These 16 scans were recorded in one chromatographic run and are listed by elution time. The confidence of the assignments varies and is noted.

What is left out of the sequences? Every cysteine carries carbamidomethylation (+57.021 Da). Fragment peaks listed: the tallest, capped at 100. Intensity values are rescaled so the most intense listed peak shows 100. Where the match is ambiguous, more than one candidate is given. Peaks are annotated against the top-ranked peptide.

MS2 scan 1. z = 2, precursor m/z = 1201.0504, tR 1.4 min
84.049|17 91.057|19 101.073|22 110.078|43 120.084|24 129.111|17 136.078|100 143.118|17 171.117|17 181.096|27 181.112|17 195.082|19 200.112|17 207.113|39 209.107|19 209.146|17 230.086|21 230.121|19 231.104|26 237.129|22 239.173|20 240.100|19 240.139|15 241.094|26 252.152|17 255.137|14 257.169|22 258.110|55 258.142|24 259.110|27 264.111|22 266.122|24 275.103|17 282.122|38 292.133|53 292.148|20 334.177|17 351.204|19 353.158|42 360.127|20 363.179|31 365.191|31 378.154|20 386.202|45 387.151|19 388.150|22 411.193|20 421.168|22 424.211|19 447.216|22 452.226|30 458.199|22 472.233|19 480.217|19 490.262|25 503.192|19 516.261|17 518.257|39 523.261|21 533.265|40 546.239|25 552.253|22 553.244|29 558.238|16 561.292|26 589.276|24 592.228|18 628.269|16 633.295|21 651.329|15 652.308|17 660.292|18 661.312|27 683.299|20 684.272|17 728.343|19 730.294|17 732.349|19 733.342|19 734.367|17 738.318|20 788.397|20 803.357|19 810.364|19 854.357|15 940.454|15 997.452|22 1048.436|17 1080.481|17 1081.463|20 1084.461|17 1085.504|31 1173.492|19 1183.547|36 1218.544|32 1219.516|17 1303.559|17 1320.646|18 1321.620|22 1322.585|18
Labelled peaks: 533.265: y4, 661.312: y5, 732.349: y6, 803.357: y7, 940.454: y8, 997.452: y9, 1084.461: y10, 1183.547: y11, 1320.646: y12, 171.117: b2, 334.177: b3, 854.357: b7, 1081.463: b9, 1218.544: b10, 258.142: y2-NH3, 386.202: y3-H2O, 1303.559: y12-NH3, 652.308: y12-NH3++, 143.118: a2, 264.111: internal-SGH-H2O, 266.122: internal-GHA, 282.122: internal-SGH, 353.158: internal-SGHA, 365.191: internal-NIH, 387.151: internal-QEE, 480.217: internal-DNIH, 101.073: Imm-Q, 136.078: Imm-Y
Sequence: VAYQ(deam)EFDNIHVSGHAAQEEQK
Confidence: fair
Also possible: VAYQEFDN(deam)IHVSGHAAQEEQK (speculative); VAYQEFDNIHVSGHAAQEEQK selected as M+1 (speculative)

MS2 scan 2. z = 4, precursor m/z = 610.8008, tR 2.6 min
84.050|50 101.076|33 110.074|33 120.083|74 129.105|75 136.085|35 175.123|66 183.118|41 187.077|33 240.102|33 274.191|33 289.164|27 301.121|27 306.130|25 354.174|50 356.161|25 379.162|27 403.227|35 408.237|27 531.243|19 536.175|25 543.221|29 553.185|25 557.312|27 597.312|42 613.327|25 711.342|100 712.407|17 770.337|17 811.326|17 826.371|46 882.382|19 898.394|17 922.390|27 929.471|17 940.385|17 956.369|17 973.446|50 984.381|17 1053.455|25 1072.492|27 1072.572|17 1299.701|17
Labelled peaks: 175.123: y1, 274.191: y2, 403.227: y3, 597.312: y5, 711.342: y6, 826.371: y7, 973.446: y8, 1072.492: y9, 613.327: b6, 712.407: b7, 770.337: y13-NH3++, 110.074: Imm-H, 120.083: Imm-F
Sequence: GGKIEQVDGQEVQVFDNGHEVR
Confidence: tentative
Also possible: GGKIEQVN(deam)GQEVQVFDNGHEVR (speculative); GGKIEQVNGQEVQVFDNGHEVR selected as M+1 (speculative)

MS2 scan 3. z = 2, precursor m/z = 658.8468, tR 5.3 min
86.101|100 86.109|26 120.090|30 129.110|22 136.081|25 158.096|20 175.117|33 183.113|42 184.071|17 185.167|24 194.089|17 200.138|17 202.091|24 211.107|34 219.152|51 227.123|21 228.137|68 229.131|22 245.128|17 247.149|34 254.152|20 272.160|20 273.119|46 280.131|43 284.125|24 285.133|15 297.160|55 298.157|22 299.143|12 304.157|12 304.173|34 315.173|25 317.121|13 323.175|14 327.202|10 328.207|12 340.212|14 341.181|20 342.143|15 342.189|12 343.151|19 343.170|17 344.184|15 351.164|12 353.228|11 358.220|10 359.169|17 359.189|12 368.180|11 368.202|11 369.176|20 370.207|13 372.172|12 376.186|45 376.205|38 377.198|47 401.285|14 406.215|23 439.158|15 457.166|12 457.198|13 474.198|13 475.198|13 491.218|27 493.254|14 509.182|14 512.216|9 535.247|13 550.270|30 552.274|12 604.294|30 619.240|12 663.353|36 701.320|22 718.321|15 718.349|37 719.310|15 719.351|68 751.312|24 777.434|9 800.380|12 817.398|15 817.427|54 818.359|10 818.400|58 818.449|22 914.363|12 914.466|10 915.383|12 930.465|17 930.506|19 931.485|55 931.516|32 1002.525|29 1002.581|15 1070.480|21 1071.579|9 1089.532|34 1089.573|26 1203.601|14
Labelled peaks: 175.117: y1, 376.186: y3, 491.218: y4, 604.294: y5, 719.351: y6, 818.400: y7, 931.485: y8, 1002.525: y9, 1089.573: y10, 1203.601: y11, 228.137: b2, 315.173: b3, 158.096: y1-NH3, 245.128: y2-NH3, 359.169: y3-NH3, 474.198: y4-NH3, 701.320: y6-H2O, 351.164: y6-H2O++, 800.380: y7-H2O, 914.466: y8-NH3, 493.254: y9-NH3++, 1071.579: y10-H2O, 211.107: b2-NH3, 297.160: b3-H2O, 368.202: b4-H2O, 369.176: b4-NH3, 200.138: a2, 254.152: internal-SAL-H2O, 272.160: internal-SAL, 273.119: internal-NSA
Sequence: LNSALVN(deam)LDNSR
Confidence: fair
Also possible: none found

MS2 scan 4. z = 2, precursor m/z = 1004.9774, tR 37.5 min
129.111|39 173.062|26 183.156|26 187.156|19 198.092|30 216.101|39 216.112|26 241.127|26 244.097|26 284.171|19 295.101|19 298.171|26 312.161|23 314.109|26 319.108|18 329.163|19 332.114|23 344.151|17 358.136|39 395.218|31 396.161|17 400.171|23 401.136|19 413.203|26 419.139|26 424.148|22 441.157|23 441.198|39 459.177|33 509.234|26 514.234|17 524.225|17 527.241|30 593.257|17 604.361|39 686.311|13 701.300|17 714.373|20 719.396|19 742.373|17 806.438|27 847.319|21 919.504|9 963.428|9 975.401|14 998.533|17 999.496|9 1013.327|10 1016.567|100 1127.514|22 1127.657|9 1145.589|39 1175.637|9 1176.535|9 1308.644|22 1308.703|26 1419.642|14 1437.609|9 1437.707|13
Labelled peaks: 604.361: y5, 719.396: y6, 806.438: y7, 919.504: y8, 1016.567: y9, 1145.589: y10, 1308.644: y11, 1437.707: y12, 173.062: b2, 244.097: b3, 358.136: b4, 459.177: b5, 701.300: b7, 998.533: y9-H2O, 999.496: y9-NH3, 441.157: b5-H2O, 847.319: b8-NH3, 975.401: b9-H2O, 216.101: a3, 298.171: internal-PLS, 332.114: internal-SDE, 344.151: internal-GANT, 413.203: internal-PLSD, 419.139: internal-SDES
Sequence: DGANTLEYEPLSDESLKK
Confidence: good
Also possible: none found

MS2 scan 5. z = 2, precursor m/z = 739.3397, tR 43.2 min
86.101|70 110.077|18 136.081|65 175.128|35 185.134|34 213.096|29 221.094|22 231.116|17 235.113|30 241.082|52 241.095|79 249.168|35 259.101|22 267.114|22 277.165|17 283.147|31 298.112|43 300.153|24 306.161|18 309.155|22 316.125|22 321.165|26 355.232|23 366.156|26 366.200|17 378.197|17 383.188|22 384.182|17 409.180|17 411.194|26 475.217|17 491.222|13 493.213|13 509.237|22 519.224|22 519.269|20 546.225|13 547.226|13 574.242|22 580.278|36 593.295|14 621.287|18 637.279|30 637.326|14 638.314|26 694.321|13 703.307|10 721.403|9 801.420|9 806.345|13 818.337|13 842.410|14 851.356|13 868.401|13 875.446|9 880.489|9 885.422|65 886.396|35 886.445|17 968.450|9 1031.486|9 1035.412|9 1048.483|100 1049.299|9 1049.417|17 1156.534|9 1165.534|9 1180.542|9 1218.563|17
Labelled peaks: 509.237: y4, 580.278: y5, 637.326: y6, 885.422: y8, 1048.483: y9, 1218.563: y11, 259.101: b2, 316.125: b3, 968.450: b9, 321.165: y2-NH3, 868.401: y8-NH3, 1031.486: y9-NH3, 241.082: b2-H2O, 298.112: b3-H2O, 411.194: b4-H2O, 574.242: b5-H2O, 300.153: internal-EGL
Sequence: EEGLYFTGANGYR selected as M+1
Confidence: firm
Also possible: none found
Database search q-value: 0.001

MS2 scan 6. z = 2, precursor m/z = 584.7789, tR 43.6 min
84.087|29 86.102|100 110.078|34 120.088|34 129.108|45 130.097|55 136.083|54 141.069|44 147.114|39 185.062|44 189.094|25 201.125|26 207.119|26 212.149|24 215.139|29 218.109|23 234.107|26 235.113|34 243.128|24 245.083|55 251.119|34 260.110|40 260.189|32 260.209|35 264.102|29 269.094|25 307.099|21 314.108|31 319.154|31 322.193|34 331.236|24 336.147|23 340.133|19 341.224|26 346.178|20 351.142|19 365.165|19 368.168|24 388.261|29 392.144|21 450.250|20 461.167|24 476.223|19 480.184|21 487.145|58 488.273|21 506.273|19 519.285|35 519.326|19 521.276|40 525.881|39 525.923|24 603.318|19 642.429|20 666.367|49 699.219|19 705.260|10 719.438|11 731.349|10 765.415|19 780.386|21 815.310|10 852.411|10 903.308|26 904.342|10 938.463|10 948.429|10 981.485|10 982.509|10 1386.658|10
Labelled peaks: 147.114: y1, 260.189: y2, 331.236: y3, 388.261: y4, 519.285: y5, 666.367: y6, 780.386: y7, 938.463: y9, 269.094: b3-H2O
Sequence: DNGTNFMGALK selected as M+1
Confidence: tentative
Also possible: DN(deam)GTNFMGALK (tentative)
The extra dalton could be deamidation or an isotope peak.

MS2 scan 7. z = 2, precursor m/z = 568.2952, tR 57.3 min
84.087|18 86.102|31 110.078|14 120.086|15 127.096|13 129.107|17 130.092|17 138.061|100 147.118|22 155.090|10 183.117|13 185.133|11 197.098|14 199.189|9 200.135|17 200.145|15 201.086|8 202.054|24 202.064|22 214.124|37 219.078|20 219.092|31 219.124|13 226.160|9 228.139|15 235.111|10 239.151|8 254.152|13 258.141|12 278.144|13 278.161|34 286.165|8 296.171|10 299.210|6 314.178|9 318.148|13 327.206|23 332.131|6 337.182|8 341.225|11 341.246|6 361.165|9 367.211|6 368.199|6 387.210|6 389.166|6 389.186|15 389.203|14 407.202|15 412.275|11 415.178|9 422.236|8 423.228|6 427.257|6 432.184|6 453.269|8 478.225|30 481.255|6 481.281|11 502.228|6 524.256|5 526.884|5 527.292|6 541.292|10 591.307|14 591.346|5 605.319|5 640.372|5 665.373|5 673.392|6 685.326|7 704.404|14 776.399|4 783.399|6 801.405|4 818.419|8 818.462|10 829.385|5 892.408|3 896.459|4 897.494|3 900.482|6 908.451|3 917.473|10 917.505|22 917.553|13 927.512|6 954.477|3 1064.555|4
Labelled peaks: 147.118: y1, 278.161: y2, 407.202: y3, 478.225: y4, 591.307: y5, 296.171: y5++, 704.404: y6, 818.462: y7, 917.505: y8, 1064.555: y9, 219.078: b2, 318.148: b3, 432.184: b4, 389.186: y3-H2O, 801.405: y7-NH3, 900.482: y8-NH3, 524.256: y9-NH3++, 254.152: b3-CH4SO, 368.199: b4-CH4SO, 415.178: b4-NH3, 481.281: b5-CH4SO, 640.372: b6-H2O, 327.206: internal-VNI, 332.131: internal-AEM, 341.225: internal-NIL, 427.257: internal-ILAE
Sequence: AM(ox)VNILAEMK
Confidence: firm
Also possible: none found
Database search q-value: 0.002

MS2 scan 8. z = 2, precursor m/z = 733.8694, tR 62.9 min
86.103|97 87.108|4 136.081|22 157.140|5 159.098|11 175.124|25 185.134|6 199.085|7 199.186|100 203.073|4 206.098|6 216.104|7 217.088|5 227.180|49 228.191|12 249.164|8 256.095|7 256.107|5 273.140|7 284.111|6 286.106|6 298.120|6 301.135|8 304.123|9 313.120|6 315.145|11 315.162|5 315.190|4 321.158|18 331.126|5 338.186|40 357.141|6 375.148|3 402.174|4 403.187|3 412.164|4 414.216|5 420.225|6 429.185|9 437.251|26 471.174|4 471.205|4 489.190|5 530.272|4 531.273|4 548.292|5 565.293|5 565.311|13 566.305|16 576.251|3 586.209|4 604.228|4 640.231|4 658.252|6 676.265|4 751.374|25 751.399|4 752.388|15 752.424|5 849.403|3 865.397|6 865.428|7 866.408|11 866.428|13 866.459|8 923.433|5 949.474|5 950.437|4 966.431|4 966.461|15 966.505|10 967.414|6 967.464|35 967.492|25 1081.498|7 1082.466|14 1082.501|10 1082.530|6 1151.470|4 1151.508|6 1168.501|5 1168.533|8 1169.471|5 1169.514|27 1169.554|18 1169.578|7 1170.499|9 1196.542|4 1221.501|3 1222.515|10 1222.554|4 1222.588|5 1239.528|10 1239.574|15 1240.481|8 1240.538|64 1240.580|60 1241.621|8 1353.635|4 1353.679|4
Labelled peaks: 175.124: y1, 338.186: y2, 437.251: y3, 566.305: y4, 752.388: y5, 866.408: y6, 967.464: y7, 1082.501: y8, 1169.514: y9, 1240.580: y10, 1353.635: y11, 227.180: b2, 321.158: y2-NH3, 420.225: y3-NH3, 548.292: y4-H2O, 849.403: y6-NH3, 949.474: y7-H2O, 950.437: y7-NH3, 1151.508: y9-H2O, 576.251: y9-H2O++, 1222.554: y10-H2O, 199.186: a2, 286.106: internal-SDT-H2O, 304.123: internal-SDT, 313.120: internal-DTN-H2O, 331.126: internal-DTN, 1170.499: y9 isotope
Sequence: LLASDTNWQ(deam)VYR
Confidence: fair
Also possible: LLASDTN(deam)WQVYR (speculative)
The fragments leave the site open.

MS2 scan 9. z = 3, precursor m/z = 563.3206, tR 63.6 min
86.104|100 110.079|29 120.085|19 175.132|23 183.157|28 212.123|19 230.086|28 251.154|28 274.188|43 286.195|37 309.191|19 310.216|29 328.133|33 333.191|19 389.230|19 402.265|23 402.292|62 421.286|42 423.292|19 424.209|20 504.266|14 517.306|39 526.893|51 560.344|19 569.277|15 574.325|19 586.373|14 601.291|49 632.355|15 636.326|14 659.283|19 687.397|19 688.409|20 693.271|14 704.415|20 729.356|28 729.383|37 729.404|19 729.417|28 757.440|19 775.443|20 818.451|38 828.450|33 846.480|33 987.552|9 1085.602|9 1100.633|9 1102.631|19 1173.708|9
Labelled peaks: 517.306: y4, 729.383: y6, 310.216: b3, 423.292: b4, 560.344: b5, 309.191: b6++, 688.409: b7, 775.443: b8, 846.480: b9, 757.440: b8-H2O, 828.450: b9-H2O
Sequence: PLVLHGASAIPDDVRK
Confidence: firm
Also possible: none found
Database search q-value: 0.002

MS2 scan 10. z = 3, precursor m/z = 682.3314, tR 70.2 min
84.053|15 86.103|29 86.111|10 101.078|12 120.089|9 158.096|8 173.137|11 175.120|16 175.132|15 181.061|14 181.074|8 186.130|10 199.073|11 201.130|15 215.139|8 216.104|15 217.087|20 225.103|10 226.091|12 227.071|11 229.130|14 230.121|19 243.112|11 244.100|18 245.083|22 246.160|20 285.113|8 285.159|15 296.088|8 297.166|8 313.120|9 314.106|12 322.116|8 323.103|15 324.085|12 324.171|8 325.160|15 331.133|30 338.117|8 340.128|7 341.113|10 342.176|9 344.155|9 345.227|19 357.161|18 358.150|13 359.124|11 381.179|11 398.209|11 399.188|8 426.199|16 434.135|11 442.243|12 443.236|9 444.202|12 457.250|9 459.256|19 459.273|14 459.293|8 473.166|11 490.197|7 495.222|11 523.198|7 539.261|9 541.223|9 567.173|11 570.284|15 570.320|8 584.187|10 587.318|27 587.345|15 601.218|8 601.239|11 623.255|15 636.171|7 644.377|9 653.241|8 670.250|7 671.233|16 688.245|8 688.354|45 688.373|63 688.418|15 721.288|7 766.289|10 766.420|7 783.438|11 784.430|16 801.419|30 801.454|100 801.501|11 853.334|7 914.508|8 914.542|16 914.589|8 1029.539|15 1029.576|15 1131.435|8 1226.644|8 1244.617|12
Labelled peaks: 175.120: y1, 246.160: y2, 345.227: y3, 459.273: y4, 587.318: y5, 688.373: y6, 801.454: y7, 914.542: y8, 1029.576: y9, 1244.617: y11, 245.083: b2, 359.124: b3, 473.166: b4, 601.218: b5, 688.245: b6, 1131.435: b10, 158.096: y1-NH3, 229.130: y2-NH3, 442.243: y4-NH3, 570.284: y5-NH3, 783.438: y7-H2O, 784.430: y7-NH3, 570.320: y10-H2O++, 1226.644: y11-H2O, 227.071: b2-H2O, 341.113: b3-H2O, 584.187: b5-NH3, 670.250: b6-H2O, 671.233: b6-NH3, 217.087: a2, 331.133: a3, 215.139: internal-LT, 243.112: internal-NQ, 285.159: internal-NVA, 342.176: internal-QNV, 344.155: internal-TQN
Sequence: DENNQSLSQN(deam)ILTQNVAR
Confidence: fair
Also possible: DENNQSLSQ(deam)NILTQNVAR (speculative); DENNQSLSQNILTQNVAR selected as M+1 (speculative)

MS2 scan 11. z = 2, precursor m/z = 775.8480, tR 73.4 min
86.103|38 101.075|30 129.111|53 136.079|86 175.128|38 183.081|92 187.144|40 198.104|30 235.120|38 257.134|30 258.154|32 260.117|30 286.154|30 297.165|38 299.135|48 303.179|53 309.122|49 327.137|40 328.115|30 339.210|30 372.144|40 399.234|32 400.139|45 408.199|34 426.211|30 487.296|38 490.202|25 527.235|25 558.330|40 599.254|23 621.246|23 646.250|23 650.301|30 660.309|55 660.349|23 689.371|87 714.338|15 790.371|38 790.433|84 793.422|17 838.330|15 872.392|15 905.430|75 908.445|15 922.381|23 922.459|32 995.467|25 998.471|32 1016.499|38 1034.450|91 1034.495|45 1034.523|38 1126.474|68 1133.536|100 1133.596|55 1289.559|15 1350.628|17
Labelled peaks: 303.179: y3, 487.296: y5, 558.330: y6, 689.371: y7, 790.433: y8, 905.430: y9, 1034.495: y10, 1133.536: y11, 1350.628: y13, 646.250: b6, 286.154: y3-NH3, 399.234: y4-NH3, 1016.499: y10-H2O, 183.081: b2-H2O, 400.139: b4-H2O, 129.111: Imm-R
Sequence: EAGCVEDTMAAIAGR
Confidence: firm
Also possible: none found
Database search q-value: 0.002

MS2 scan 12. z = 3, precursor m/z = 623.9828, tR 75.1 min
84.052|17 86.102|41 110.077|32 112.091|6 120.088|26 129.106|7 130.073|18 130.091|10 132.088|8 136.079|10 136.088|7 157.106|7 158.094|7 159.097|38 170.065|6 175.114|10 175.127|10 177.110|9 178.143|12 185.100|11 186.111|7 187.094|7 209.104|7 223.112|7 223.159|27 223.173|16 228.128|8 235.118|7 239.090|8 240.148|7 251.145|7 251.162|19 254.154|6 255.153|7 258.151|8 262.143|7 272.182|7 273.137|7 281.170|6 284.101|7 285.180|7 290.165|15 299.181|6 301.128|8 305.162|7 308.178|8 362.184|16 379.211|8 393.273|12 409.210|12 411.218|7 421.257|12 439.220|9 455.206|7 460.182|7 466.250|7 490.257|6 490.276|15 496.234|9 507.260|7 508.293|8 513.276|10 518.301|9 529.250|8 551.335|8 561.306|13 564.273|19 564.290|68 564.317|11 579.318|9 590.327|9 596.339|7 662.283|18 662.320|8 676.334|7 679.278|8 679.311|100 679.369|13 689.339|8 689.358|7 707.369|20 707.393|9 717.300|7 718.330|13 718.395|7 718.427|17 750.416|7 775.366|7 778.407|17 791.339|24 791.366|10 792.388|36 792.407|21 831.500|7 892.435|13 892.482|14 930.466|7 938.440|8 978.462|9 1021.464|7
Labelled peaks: 175.114: y1, 379.211: y3, 507.260: y4, 564.290: y5, 679.311: y6, 792.407: y7, 978.462: y8, 251.145: b2, 308.178: b3, 421.257: b4, 508.293: b5, 579.318: b6, 290.165: b6++, 707.393: b7, 778.407: b8, 892.482: b9, 596.339: b11++, 157.106: y1-H2O, 158.094: y1-NH3, 305.162: y2-NH3, 362.184: y3-NH3, 490.257: y4-NH3, 662.283: y6-NH3, 775.366: y7-NH3, 490.276: b5-H2O, 561.306: b6-H2O, 281.170: b6-H2O++, 689.358: b7-H2O, 223.159: a2, 551.335: a6
Sequence: HIGISAQANWIN(deam)GQGFR
Confidence: firm
Also possible: none found
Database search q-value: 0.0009

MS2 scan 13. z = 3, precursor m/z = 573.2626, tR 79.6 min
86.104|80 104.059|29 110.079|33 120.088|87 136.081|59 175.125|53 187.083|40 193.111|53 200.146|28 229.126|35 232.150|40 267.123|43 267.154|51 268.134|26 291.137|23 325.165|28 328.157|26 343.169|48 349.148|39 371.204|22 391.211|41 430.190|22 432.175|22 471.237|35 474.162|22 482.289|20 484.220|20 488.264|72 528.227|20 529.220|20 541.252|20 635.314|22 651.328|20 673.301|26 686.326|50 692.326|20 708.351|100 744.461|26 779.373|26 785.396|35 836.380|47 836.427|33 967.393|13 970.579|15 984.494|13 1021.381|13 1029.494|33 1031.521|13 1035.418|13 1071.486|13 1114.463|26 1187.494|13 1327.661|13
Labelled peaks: 175.125: y1, 232.150: y2, 488.264: y4, 651.328: y5, 708.351: y6, 779.373: y7, 836.380: y8, 484.220: y9++, 343.169: y3-NH3, 471.237: y4-NH3, 268.134: b3-H2O
Sequence: GEVNGFFMGAGYQQGR
Confidence: good
Also possible: none found
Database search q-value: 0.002

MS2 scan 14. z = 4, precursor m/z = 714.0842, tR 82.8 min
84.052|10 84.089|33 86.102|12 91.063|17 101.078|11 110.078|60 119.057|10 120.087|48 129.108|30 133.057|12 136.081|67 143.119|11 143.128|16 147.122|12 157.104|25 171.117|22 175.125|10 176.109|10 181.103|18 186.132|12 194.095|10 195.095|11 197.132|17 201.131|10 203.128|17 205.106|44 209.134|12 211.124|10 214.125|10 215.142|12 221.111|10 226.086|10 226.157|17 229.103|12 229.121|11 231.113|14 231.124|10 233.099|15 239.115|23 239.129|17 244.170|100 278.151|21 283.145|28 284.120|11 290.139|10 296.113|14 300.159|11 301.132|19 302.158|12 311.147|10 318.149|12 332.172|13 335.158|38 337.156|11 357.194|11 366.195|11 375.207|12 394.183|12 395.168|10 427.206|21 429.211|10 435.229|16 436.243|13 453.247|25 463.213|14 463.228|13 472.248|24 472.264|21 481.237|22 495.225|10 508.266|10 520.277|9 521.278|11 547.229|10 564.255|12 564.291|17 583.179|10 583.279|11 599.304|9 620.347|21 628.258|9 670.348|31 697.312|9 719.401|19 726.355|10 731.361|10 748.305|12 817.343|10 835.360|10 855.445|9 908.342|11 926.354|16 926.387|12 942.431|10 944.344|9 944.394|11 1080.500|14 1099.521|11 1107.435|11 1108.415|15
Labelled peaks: 244.170: y2, 375.207: y3, 472.264: y4, 670.348: y6, 855.445: y8, 599.304: y11++, 481.237: b4, 697.312: b6, 944.394: b8, 1107.435: b9, 226.157: y2-H2O, 357.194: y3-H2O, 278.151: y5-H2O++, 463.228: b4-H2O, 564.291: b5-H2O, 926.354: b8-H2O, 215.142: a2, 453.247: a4
Sequence: EITHTN(deam)SCYFTMVAVENGKPTPMPK
Confidence: fair
Also possible: none found

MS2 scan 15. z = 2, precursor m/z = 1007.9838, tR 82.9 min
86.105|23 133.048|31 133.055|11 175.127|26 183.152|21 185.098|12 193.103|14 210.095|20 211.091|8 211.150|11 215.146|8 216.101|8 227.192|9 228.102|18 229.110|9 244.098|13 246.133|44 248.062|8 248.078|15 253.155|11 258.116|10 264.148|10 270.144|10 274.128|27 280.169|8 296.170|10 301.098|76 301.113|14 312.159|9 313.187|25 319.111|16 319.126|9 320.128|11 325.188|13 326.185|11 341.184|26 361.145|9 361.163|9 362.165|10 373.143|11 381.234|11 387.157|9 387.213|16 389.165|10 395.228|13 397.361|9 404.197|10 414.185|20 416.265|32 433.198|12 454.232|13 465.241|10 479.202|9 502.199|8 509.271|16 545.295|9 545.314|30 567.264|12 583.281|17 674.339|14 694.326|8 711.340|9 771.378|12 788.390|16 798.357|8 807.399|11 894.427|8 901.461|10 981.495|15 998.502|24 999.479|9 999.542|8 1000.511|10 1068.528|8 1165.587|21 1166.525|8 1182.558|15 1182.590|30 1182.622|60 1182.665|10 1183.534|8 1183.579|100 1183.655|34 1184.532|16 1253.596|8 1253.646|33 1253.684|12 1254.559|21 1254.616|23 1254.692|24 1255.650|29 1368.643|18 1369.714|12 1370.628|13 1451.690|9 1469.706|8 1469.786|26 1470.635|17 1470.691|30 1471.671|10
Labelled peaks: 416.265: y3, 674.339: y5, 788.390: y6, 901.461: y7, 998.502: y8, 1182.622: y10, 1253.646: y11, 1368.643: y12, 319.111: b3, 545.295: b5, 1469.706: b14, 771.378: y6-NH3, 981.495: y8-NH3, 1068.528: y9-NH3, 1165.587: y10-NH3, 583.281: y10-NH3++, 301.098: b3-H2O, 414.185: b4-H2O, 1451.690: b14-H2O, 325.188: internal-PIN, 387.157: internal-EEQ, 395.228: internal-PSPI, 454.232: internal-PINE, 509.271: internal-PSPIN, 711.340: internal-PINEEQ, 1470.691: b14 isotope, 1471.671: b14 2nd isotope
Sequence: ASCLLTDAPSPINEEQLR selected as M+1
Confidence: fair
Also possible: none found

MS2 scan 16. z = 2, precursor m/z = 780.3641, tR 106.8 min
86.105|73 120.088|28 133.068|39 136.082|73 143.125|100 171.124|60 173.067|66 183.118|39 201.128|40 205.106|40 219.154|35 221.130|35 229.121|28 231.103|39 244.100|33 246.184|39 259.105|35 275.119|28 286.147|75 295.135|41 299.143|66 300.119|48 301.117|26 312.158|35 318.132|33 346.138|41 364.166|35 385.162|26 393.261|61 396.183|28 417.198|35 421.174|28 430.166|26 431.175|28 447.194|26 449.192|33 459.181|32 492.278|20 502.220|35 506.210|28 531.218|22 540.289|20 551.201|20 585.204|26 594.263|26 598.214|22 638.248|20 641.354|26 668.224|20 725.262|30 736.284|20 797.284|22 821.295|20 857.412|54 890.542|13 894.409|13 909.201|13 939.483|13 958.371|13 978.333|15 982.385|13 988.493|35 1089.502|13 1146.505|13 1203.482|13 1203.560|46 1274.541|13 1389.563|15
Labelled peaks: 246.184: y2, 393.261: y3, 641.354: y5, 857.412: y7, 988.493: y8, 1089.502: y9, 1146.505: y10, 1203.560: y11, 286.147: b3, 396.183: b5-H2O
Sequence: GIDAGGTMTDTFFVK
Confidence: firm
Also possible: none found
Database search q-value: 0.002

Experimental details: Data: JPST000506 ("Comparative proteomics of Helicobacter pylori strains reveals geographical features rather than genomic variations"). The study profiles the whole proteomes of 7 Helicobacter pylori strains by LC-MS/MS. It searches the data against a non-redundant tryptic peptide database built from 52 sequenced H. pylori genomes, so that strains without a sequenced genome can also be analysed. Strains are clustered by proteome profile and compared with genome-based clustering, and phosphorylation sites are identified. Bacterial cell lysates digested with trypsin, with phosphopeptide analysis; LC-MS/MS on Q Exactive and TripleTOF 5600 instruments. Sample conditions: organism: Helicobacter pylori. Peptides were generated by digestion with trypsin.